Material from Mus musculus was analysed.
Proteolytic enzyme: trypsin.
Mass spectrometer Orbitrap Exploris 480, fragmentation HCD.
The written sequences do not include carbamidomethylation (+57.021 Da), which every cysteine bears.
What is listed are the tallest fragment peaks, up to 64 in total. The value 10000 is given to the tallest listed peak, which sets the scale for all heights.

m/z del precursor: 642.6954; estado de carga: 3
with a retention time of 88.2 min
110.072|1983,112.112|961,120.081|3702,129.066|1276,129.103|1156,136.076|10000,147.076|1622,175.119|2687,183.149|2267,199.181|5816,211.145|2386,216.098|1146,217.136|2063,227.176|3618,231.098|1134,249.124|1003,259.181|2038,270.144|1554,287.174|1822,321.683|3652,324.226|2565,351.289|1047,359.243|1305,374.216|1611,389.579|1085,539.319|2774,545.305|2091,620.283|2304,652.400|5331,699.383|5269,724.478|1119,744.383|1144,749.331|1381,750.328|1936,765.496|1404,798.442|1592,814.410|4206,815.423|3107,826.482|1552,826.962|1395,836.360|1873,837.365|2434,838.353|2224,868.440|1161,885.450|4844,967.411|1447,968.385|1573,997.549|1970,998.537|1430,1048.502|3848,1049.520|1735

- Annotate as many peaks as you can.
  [(175.119, "y1 +R"), (359.243, "y3 +AL"), (545.305, "y5 +GE"), (321.683, "y6^2 +P"), (699.383, "y7 +G"), (814.410, "y8 +D"), (885.450, "y9 +A"), (1048.502, "y10 +Y"), (227.176, "b2 +LL"), (324.226, "b3 +P"), (765.496, "b7"), (199.181, "a2"), (183.149, "int(LP-28)"), (211.145, "int(LP)"), (216.098, "int(SQ)"), (539.319, "int(PILSQ)"), (136.076, "Y immonium")]

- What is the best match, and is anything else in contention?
  * LLPILSQIYADGPGEALR | almost certain

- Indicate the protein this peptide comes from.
  ATP-dependent RNA helicase DDX3X (Ddx3x, Q62167), residues 235 to 252.

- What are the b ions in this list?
  b2, b3 and b7.